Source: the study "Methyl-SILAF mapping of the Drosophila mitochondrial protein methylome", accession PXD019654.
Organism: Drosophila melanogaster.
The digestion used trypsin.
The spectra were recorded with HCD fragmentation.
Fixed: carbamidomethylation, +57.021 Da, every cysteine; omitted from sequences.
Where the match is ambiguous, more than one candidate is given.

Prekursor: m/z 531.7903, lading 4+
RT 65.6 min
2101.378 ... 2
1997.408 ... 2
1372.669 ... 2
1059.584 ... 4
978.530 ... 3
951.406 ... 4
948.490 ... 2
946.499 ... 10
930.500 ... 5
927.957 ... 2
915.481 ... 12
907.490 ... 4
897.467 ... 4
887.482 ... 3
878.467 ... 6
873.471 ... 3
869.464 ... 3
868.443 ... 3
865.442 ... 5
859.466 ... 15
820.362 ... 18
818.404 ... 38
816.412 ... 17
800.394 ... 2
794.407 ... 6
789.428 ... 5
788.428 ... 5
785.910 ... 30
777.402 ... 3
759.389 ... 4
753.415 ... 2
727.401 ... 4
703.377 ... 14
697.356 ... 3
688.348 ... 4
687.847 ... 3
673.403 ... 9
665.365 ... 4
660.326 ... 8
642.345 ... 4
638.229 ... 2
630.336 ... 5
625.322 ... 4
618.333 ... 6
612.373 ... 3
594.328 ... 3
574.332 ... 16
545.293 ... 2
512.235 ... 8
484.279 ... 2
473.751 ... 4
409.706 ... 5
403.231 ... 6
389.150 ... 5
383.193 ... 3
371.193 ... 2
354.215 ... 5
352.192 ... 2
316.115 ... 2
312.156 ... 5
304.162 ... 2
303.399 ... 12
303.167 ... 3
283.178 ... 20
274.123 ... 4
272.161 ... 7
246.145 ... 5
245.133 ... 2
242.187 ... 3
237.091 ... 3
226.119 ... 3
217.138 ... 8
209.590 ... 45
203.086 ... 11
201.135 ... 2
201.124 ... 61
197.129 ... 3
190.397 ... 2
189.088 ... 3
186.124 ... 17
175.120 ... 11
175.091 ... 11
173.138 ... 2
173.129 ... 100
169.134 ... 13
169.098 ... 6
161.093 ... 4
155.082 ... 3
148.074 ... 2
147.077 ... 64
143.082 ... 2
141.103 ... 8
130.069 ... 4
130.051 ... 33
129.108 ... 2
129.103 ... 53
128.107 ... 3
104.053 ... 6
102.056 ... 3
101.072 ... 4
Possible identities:
1. SLAPGKPVDAEIKN[+0.9840]GDKVER, probability 99%
Modifications: deamidation on N14
Molecular formula: C91H154N26O32
Monoisotopic mass: 2123.1222 Da
Bond coverage: 13 of 19
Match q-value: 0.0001
Protein's organism: Drosophila melanogaster
Neutral mass: 2123.132 Da
Peaks accounted for: 102.056 imm E, 173.129 a2, 175.120 y1, 201.124 b2, 226.119 internal-APG, 272.161 b3, 283.178 internal-PGK, 304.162 y2, 312.156 internal-PVD, 316.115 internal-DAE, 352.192 y6^2, 354.215 internal-APGK, 383.193 internal-PVDA, 403.231 y3, 409.706 y7^2, 473.751 y8^2, 512.235 internal-PVDAE, 594.328 internal-PGKPVD, 618.333 y17^3, 625.322 internal-PVDAEI, 630.336 y11^2, 687.847 y12^2, 688.348 y12^2 isotope, 703.377 y6, 777.402 y14-NH3^2, 785.910 y14^2, 800.394 y7-H2O, 818.404 y7, 869.464 y16-H2O^2, 878.467 y16^2, 946.499 y8, 1059.584 y9